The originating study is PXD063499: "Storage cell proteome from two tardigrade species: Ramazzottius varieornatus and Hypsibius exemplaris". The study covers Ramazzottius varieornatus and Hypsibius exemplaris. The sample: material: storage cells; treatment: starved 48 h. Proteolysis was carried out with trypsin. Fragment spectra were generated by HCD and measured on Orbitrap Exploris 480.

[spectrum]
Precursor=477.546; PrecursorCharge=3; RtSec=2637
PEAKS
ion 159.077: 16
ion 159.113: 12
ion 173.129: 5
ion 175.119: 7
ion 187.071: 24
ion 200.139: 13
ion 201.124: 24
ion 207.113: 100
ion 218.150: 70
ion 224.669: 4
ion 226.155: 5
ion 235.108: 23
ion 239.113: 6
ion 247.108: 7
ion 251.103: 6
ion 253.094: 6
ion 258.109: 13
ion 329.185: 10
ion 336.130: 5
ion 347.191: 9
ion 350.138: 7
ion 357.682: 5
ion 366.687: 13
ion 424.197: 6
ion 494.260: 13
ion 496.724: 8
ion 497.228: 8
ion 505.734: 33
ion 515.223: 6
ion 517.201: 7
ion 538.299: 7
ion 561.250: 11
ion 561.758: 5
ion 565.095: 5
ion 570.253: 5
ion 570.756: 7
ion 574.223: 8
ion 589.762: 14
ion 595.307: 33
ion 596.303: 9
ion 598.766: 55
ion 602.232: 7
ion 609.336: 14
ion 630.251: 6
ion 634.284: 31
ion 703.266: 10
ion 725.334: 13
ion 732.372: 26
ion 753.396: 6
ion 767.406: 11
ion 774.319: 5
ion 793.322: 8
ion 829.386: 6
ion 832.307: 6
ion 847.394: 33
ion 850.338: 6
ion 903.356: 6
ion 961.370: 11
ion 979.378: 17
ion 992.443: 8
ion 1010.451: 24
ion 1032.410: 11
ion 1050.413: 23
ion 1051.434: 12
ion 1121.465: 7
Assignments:
internal GE-CO	159.077
internal GE	187.071
y_2-H2O	200.139
y_2-NH3	201.124
a_2	207.113
y_2	218.150
b_2	235.108
internal HT	239.113
internal DH	253.094
internal AGE	258.109
y_3-H2O	329.185
y_3	347.191
y_6-H2O++	357.682
y_6++	366.687
y_7++	424.197
y_4	494.260
y_8-H2O++	496.724
y_8-H2O++ iso1	497.228
y_8++	505.734
internal HTFE	515.223
internal YDHT	517.201
y_9-H2O++	561.250
y_9++	570.253
y_9++ iso1	570.756
y_10-H2O++	589.762
y_5	595.307
y_10++	598.766
y_11++	634.284
y_6	732.372
y_7-H2O	829.386
y_7	847.394
y_8-H2O	992.443
y_8	1010.451
ID: YAGEYDHTFEAK [firm, 99%]
Monoisotopic mass: 1429.6150 Da
Intensity explained: 71%
Bond coverage: 10 of 11
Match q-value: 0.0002
Observed mass: 1429.616 Da